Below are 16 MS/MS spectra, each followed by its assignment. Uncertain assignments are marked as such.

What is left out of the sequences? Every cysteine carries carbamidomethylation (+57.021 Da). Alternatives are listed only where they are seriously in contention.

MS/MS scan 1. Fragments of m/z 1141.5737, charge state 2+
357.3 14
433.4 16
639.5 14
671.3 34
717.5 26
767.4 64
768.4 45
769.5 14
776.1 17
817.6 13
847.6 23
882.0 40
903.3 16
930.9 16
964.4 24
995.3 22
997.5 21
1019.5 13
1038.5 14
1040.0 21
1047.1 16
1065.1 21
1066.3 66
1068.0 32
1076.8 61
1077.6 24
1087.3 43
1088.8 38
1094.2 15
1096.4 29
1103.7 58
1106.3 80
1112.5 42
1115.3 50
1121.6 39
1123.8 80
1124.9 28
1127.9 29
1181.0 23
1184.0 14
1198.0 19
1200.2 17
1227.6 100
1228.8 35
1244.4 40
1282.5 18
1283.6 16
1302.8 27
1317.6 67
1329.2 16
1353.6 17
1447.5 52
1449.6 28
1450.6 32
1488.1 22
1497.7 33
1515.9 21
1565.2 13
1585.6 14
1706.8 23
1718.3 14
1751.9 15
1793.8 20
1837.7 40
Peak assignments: y6 767.4 | y10 1227.6 | y12 1447.5 | b12 1317.6 | b14 1515.9 | b8-H2O 817.6 | b14-H2O 1497.7
Best candidate: LADTLASYGYYVVVPDFFNK (0.60)
Measured neutral mass: 2281.133 Da

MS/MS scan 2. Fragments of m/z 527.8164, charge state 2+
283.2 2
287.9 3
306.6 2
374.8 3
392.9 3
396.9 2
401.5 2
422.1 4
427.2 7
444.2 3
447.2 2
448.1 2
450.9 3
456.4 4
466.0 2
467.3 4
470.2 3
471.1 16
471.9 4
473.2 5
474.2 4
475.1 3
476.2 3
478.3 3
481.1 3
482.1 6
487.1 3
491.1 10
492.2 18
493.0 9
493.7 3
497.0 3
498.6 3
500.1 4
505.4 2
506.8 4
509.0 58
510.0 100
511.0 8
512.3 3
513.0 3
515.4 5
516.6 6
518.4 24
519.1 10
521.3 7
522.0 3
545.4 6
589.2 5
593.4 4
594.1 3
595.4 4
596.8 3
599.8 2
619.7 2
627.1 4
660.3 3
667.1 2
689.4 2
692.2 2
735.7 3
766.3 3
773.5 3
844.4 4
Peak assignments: y8 844.4 | b5 510.0 | y4-H2O 470.2 | b5-H2O 492.2 | y4-NH3 or y9(2+) 471.1 | b5 13C 511.0
Best candidate: LPADLGLSIR (0.95)
Theoretical neutral mass: 1053.6182 Da | Measured neutral mass: 1053.618 Da | Order not fixed by the main ion series: L1-P2, A3-L5, G6-R10

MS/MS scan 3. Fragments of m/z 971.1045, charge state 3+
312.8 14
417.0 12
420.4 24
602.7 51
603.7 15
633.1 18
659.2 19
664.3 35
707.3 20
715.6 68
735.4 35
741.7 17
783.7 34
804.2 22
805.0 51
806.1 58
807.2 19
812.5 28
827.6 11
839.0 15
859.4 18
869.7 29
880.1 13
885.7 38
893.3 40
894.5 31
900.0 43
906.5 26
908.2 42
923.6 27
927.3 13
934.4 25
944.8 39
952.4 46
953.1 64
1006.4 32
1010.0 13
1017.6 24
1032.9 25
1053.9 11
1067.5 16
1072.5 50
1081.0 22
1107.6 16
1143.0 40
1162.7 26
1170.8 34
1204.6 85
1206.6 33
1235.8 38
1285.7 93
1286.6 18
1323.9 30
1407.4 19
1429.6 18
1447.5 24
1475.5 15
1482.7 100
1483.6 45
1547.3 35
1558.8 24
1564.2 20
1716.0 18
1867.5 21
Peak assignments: y4 420.4 | y6 664.3 | y7 735.4 | y8 806.1 | y9 893.3 | y10 1006.4 | y11 1107.6 | y12 1204.6 | y14 1429.6 | y14(2+) 715.6 | y15 1558.8 | y23(2+) 1170.8 | y25(2+) 1285.7 | b14 1482.7 | b14(2+) 741.7 | b18(2+) 953.1 | b19(2+) 1010.0 | b20(2+) 1053.9 | y20-H2O(2+) 1032.9 | y8 13C 807.2 | b14 13C 1483.6
Best candidate: VNQTEGEAGSHDQEPQPTISAAEDSASR (0.90)
Theoretical neutral mass: 2910.2864 Da | Measured neutral mass: 2910.292 Da | Order not fixed by the main ion series: V1-Q3, T4-E5, G6-Q13, P15-Q16, E23-D24, S25-R28

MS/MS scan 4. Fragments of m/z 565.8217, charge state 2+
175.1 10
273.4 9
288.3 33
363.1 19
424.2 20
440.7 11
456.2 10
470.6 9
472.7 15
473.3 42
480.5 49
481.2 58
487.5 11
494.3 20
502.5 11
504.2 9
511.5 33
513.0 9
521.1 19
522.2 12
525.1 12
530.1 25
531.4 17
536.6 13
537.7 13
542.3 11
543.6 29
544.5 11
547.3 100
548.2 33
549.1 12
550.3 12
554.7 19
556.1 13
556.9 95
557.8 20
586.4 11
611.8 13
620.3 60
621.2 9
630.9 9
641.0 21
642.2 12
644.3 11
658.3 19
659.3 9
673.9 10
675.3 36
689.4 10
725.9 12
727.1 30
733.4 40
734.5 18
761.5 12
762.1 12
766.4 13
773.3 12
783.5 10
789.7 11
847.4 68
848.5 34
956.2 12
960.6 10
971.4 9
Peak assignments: y1 175.1 | y2 288.3 | y4 473.3 | y5 620.3 | y6 733.4 | y7 847.4 | y8 960.6 | y8(2+) 481.2 | b5 511.5 | b6 658.3 | b5-NH3 494.3 | parent-H2O(2+) 556.9 | y5 13C 621.2 | b6 13C 659.3 | y6 13C 734.5 | y7 13C 848.5
Best candidate: GIINIM(+15.99)GQLR (0.99)
Theoretical neutral mass: 1129.6278 Da | Measured neutral mass: 1129.629 Da | Order not fixed by the main ion series: G1-I2, G7-Q8

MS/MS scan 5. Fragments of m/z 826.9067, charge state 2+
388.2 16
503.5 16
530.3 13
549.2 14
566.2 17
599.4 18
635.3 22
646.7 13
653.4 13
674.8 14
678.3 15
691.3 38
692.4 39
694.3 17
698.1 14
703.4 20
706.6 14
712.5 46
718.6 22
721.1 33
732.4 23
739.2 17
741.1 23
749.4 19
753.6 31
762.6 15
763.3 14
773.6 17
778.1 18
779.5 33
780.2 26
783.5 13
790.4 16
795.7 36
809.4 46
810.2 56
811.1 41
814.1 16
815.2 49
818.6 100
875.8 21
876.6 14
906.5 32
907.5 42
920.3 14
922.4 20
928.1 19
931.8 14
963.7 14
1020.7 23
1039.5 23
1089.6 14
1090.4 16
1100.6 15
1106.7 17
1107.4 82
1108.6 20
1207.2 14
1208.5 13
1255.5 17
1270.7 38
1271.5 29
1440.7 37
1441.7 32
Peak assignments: y3 388.2 | y4 503.5 | y6 691.3 | y8 906.5 | y10 1106.7 | y11(2+) 635.3 | b5-NH3 530.3
Best candidate: NVGLYSLQSGMDNVR (0.90)
Theoretical neutral mass: 1651.7988 Da | Measured neutral mass: 1651.799 Da | Order not fixed by the main ion series: N1-L4, S6-L7, Q8-S9, G10-M11, N13-R15

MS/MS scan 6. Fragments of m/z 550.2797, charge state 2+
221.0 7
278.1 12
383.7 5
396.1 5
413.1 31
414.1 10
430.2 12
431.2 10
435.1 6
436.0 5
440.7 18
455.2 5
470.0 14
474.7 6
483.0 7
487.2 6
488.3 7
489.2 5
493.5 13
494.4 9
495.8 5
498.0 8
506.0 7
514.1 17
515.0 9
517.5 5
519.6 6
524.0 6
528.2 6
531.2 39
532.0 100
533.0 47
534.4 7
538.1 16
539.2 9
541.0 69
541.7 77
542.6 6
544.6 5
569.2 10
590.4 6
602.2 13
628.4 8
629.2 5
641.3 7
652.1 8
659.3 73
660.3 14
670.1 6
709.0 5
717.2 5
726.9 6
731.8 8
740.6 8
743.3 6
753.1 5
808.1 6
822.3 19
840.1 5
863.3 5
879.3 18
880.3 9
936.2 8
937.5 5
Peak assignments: y4 430.2 | y5 531.2 | y6 602.2 | y7 659.3 | y8 822.3 | y9 879.3 | y9(2+) 440.7 | b2 221.0 | b3 278.1 | b5 498.0 | b6 569.2 | b7 670.1 | y5-NH3 514.1 | y7-H2O 641.3 | b7-H2O 652.1 | a4 or y4-NH3 413.1 | parent-H2O(2+) 541.0 | y7 13C 660.3 | y9 13C 880.3
Best candidate: YGGYGATGVVR (0.99)
Theoretical neutral mass: 1098.5458 Da | Measured neutral mass: 1098.545 Da | Order not fixed by the main ion series: Y1-G2, G8-R11

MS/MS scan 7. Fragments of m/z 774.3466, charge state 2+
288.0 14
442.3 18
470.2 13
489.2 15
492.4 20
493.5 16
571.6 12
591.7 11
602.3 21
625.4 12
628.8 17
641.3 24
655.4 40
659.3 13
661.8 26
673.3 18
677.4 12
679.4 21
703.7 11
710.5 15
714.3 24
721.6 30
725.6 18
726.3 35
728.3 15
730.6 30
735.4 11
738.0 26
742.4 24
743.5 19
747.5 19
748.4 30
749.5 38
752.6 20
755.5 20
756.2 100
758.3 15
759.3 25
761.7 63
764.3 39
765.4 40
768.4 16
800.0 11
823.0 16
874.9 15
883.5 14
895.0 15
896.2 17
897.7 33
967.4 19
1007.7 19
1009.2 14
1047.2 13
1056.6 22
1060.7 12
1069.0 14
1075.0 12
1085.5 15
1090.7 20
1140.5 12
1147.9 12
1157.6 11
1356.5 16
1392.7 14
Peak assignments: y4 492.4 | y5 655.4 | y6 768.4 | y7 897.7 | y8 1060.7 | y9 1147.9 | b9 1056.6 | b10 1157.6 | b5-H2O 470.2 | parent-H2O(2+) 765.4
Best candidate: VGDESYELYTSER (0.90)
Theoretical neutral mass: 1546.6787 Da | Measured neutral mass: 1546.679 Da | Order not fixed by the main ion series: V1-E4, S11-R13

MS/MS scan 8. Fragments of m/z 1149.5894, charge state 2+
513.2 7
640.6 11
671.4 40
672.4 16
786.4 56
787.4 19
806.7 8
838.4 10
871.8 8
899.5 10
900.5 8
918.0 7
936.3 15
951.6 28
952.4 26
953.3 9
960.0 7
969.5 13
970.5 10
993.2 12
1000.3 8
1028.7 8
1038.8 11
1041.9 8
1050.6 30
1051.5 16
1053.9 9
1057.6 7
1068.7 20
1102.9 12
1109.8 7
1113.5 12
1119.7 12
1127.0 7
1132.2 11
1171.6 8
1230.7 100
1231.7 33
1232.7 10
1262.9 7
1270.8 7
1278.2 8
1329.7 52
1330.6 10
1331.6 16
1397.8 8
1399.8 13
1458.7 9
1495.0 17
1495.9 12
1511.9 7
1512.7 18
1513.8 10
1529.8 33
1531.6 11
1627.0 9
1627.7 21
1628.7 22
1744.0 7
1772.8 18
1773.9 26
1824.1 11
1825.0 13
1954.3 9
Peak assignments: y6 671.4 | y7 786.4 | y8 899.5 | y9 1028.7 | y11 1230.7 | y12 1329.7 | y13 1458.7 | y14 1529.8 | y16 1772.8 | y18(2+) 993.2 | b6 640.6 | b9 969.5 | b10 1068.7 | b12 1270.8 | b13 1399.8 | b15 1627.7 | b17 1824.1 | y14-H2O 1511.9 | b9-H2O 951.6 | b10-H2O 1050.6 | b14 or y14-NH3 1512.7 | y6 13C 672.4 | y7 13C 787.4 | b9 13C 970.5 | b10-H2O 13C 1051.5 | y11 13C 1231.7 | y12 13C 1330.6 | b15 13C 1628.7 | b17 13C 1825.0
Best candidate: VTILVNEAEVSDEIDPVEAQK (0.95)
Theoretical neutral mass: 2297.1638 Da | Measured neutral mass: 2297.164 Da | Order not fixed by the main ion series: V1-I3, L4-V5, S11-D12, P16-V17, E18-K21

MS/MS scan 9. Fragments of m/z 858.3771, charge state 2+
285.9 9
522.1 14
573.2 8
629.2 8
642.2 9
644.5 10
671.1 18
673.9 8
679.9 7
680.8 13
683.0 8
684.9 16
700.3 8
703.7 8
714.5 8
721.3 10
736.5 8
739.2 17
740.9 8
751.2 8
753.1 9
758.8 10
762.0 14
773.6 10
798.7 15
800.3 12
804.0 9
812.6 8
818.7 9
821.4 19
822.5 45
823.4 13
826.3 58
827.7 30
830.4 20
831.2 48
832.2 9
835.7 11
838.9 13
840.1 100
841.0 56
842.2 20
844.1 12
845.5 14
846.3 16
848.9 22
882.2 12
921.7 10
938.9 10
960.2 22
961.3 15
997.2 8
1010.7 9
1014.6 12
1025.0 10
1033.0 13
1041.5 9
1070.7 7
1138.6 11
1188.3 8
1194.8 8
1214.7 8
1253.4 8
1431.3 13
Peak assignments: y4 522.1 | y8 960.2 | y10 1188.3 | y12 1431.3 | b6-NH3 739.2 | a11 1253.4 | y8 13C 961.3
Best candidate: HM(+15.99)DQLDGYAFSYPR (0.90)
Theoretical neutral mass: 1714.7410 Da | Measured neutral mass: 1714.740 Da | Order not fixed by the main ion series: H1-M2, D3-Q4, L5-D6, G7-F10, S11-R14

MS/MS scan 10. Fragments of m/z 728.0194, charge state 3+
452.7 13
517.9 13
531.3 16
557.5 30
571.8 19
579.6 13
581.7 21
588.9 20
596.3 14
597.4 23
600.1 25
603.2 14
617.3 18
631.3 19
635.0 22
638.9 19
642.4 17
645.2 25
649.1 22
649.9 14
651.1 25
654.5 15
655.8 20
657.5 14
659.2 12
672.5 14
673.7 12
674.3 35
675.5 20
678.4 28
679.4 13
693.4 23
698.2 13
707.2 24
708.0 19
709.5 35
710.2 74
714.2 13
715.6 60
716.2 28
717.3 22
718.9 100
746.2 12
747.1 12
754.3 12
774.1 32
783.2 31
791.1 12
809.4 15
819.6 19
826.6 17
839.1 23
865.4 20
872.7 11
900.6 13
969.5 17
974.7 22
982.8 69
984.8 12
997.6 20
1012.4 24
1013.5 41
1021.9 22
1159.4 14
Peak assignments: y5 617.3 | y7 865.4 | y12(2+) 718.9 | y13(2+) 754.3 | y15(2+) 826.6 | b6 531.3 | b12 1159.4 | b14(2+) 659.2 | b15(2+) 710.2 | y14(2+) or b16(2+) 783.2
Best candidate: TVSSGVSGASYYTGTFNTINR (0.90)
Theoretical neutral mass: 2181.0338 Da | Measured neutral mass: 2181.036 Da | Order not fixed by the main ion series: T1-V6, S7-G8, S10-Y12, T13-G14, N17-R21

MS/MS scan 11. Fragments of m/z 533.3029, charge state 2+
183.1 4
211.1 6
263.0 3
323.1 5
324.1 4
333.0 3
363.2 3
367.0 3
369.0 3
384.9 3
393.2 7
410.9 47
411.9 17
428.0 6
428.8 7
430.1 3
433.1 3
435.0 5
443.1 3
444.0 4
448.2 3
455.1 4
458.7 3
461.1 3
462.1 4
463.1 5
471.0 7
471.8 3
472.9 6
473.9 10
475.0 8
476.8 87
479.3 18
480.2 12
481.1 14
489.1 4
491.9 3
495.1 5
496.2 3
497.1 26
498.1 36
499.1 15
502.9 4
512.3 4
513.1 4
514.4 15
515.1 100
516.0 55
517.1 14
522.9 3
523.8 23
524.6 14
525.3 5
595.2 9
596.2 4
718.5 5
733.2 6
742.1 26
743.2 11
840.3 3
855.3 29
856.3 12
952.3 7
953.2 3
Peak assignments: y3 333.0 | y4 448.2 | y5 595.2 | y6 742.1 | y7 855.3 | y8 952.3 | y8(2+) 476.8 | b2 211.1 | b4 471.0 | b6 733.2 | y4-H2O 430.1 | a2 183.1 | b4 13C 471.8 | y5 13C 596.2 | y6 13C 743.2 | y7 13C 856.3 | y8 13C 953.2
Best candidate: LPIFFDVSK (0.99)
Theoretical neutral mass: 1064.5906 Da | Measured neutral mass: 1064.591 Da | Order not fixed by the main ion series: V7-K9

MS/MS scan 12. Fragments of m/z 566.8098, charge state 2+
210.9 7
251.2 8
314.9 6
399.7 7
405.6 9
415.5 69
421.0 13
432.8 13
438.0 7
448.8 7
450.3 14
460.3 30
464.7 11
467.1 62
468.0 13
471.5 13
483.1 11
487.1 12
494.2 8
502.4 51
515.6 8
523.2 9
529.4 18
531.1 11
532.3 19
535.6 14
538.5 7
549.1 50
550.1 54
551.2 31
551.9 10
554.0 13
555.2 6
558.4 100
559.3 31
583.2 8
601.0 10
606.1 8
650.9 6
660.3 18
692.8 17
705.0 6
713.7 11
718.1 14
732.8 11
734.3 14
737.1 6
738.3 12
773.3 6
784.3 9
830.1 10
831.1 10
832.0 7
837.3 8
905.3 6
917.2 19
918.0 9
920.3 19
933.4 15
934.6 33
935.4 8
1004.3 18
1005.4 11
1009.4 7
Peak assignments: y4 460.3 | y6 737.1 | y8 933.4 | y8(2+) 467.1 | y9 1004.3 | y5-NH3 606.1 | b7-H2O 784.3 | y9 13C 1005.4
Best candidate: KAPVNYEGVR (0.85)
Theoretical neutral mass: 1131.6037 Da | Measured neutral mass: 1131.605 Da | Order not fixed by the main ion series: P3-V4, N5-Y6, E7-R10

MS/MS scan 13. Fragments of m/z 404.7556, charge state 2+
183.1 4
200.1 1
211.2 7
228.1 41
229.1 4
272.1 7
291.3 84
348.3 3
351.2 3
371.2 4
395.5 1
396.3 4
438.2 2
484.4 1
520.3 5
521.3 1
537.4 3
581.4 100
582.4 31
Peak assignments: y2 272.1 | y3 371.2 | y5 581.4 | y5(2+) 291.3 | y6(2+) 348.3 | b2 228.1 | b4 438.2 | b5 537.4 | b2-NH3 211.2 | b5-NH3 520.3 | a2 200.1 | b5-NH3 13C 521.3 | y5 13C 582.4
Best candidate: LNPLVPR (0.99)
Theoretical neutral mass: 807.4967 Da | Measured neutral mass: 807.497 Da | Order not fixed by the main ion series: P3-L4, P6-R7

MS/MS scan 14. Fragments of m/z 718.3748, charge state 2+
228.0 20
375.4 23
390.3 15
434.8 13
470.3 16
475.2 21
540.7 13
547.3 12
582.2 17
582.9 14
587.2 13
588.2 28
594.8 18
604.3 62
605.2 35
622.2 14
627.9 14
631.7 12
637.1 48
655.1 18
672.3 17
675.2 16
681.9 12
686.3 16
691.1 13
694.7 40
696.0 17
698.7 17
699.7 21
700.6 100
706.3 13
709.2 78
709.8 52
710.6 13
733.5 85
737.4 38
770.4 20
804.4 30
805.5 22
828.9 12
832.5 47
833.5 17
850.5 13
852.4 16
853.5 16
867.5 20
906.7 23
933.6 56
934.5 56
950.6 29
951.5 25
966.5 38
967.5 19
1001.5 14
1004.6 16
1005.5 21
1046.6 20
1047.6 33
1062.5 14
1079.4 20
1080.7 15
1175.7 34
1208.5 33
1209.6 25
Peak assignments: y3 375.4 | y5 547.3 | y7 733.5 | y8 832.5 | y9 933.6 | y10 1046.6 | y11 1175.7 | y12(2+) 637.1 | b3 390.3 | a4 475.2 | y6 or b5 604.3 | parent-H2O(2+) 709.2 | y8 13C 833.5
Best candidate: YPELTVEGATSIR (0.99)
Theoretical neutral mass: 1434.7355 Da | Measured neutral mass: 1434.735 Da | Order not fixed by the main ion series: E7-G8, A9-T10, S11-R13

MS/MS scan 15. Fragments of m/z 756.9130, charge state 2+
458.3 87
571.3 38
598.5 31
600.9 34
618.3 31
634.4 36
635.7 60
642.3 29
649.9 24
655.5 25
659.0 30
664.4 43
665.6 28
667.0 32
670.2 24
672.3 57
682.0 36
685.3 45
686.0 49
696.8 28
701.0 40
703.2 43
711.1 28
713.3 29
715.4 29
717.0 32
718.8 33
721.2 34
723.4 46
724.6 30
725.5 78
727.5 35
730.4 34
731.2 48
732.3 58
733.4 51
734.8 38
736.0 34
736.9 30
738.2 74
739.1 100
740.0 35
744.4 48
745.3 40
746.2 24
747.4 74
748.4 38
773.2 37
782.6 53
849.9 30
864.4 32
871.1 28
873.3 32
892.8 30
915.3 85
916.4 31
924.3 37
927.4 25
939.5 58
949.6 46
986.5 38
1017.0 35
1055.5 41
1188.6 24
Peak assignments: y5 571.3 | y6 672.3 | y8 915.3 | y9 986.5 | b11 1055.5 | y4 or y8(2+) 458.3 | b8 or y6-NH3 655.5 | y8 13C 916.4
Best candidate: LEVGGAAGWTLPSVR (0.99)
Theoretical neutral mass: 1511.8096 Da | Measured neutral mass: 1511.811 Da | Order not fixed by the main ion series: L1-A6, G8-W9, P12-R15

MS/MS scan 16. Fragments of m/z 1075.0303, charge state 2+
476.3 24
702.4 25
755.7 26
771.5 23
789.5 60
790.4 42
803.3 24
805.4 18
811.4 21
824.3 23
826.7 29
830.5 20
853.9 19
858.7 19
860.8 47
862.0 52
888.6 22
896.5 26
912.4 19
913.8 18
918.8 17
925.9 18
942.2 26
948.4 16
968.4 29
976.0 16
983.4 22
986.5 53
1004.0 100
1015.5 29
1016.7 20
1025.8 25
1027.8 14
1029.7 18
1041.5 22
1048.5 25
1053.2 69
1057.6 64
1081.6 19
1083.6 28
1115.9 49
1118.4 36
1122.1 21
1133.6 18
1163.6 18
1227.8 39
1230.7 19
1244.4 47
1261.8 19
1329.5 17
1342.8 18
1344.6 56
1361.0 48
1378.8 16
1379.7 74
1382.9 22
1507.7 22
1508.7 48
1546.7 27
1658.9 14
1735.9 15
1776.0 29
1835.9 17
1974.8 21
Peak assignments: y7 789.5 | y8 888.6 | y10 1163.6 | y12 1378.8 | y13 1507.7 | y16 1835.9 | y16(2+) 918.8 | b7 771.5 | b9 986.5 | b10 1133.6 | b11 1261.8 | b14 1546.7 | b18 1974.8 | b9-H2O 968.4 | b12-H2O 1342.8 | b15-NH3 1658.9 | a8 830.5
Best candidate: AQNTNLESQFQVGEEVTVR (0.99)
Theoretical neutral mass: 2148.0447 Da | Measured neutral mass: 2148.046 Da | Order not fixed by the main ion series: A1-N3, T4-L6, S8-Q9, G13-E14, E15-V18

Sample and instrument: Sample species: Ceratopteris richardii. Protease used: trypsin. The spectra were recorded on Orbitrap Fusion. Fragment tolerance: 0.5 m/z.